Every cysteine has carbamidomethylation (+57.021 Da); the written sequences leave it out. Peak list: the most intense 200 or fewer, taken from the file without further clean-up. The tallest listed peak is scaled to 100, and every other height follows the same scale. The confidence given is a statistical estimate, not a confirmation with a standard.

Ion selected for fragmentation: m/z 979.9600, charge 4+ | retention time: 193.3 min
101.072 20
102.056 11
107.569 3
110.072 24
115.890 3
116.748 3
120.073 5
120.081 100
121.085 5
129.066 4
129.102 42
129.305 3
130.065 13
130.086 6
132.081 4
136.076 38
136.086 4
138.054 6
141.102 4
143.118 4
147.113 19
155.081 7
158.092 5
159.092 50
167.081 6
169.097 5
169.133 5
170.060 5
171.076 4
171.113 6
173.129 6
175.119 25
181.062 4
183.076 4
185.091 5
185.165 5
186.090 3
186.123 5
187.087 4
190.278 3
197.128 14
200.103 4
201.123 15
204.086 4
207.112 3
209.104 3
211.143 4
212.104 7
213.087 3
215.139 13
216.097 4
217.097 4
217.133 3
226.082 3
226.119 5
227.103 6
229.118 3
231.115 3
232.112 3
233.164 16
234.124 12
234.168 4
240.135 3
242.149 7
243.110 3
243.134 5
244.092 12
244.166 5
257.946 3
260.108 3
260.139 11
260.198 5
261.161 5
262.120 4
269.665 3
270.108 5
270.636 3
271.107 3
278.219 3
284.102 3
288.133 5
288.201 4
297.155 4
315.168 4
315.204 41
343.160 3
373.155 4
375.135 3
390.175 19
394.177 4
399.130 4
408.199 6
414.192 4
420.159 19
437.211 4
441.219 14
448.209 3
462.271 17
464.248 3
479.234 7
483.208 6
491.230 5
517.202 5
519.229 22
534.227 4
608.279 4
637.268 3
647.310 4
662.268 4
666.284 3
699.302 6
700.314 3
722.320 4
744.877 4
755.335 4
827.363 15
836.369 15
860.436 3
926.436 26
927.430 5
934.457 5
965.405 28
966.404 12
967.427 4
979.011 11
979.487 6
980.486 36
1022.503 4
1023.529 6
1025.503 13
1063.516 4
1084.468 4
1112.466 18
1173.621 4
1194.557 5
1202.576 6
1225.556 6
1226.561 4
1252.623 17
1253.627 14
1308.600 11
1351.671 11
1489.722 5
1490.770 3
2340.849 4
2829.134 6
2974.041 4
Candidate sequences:
* AQAHAENNEFITWNDIQACVDHVNLVVQEEHER at M+1 | 0.90
PTMs: only the fixed ones
Chemical formula: C167H251N51O57S
Explained intensity: 49%
Cleavages seen: 18 of 32
Order not shown by the fragments: A1-Q2, A3-H4, T12-W13, N14-D21, H22-V23, N24-L25, H31-E32
Assigned peaks:
120.081  F immonium
159.092  W immonium
965.405  b9
926.436  y7
175.119  y1
110.072  H immonium
101.072  Q immonium
1112.466  b10
1252.623  y10
233.164  int. FI-CO
836.369  b8
827.363  y6
201.123  int. DI-CO
441.219  y3
1253.627  y10 13C
197.128  int. IT-H2O
1025.503  y8
215.139  int. IT
244.092  int. EN
966.404  b9 13C
1308.600  b12-H2O
102.056  E immonium
260.139  int. TW-CO
479.234  b5
242.149  int. IQ
699.302  y5
1225.556  b11
408.199  b4
483.208  b9++
1202.576  y20++
288.133  int. TW
517.202  int. TWND
158.092  y1-NH3
121.085  F immonium 13C
261.161  int. FI
608.279  b6
200.103  b2
216.097  int. EN-CO
722.320  b7
1226.561  b11 13C
744.877  y12++
183.076  b2-NH3
234.168  int. FI-CO 13C
414.192  y6++
209.104  int. AH
375.135  int. CVD
343.160  int. NDI
231.115  b5-H2O++
229.118  int. DI
226.082  int. EN-H2O
232.112  int. CV-CO
260.108  int. CV

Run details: The sample is from Homo sapiens. Sample details: strain: HUVEC (primary human umbilical vein endothelial cells); material: endothelial cells; treatment: interleukin 1-beta; extract: cytoplasmic fraction; method: Q Exactive, data-dependent acquisition, label-free. Protein cleavage by trypsin. Fragment ions were generated by HCD.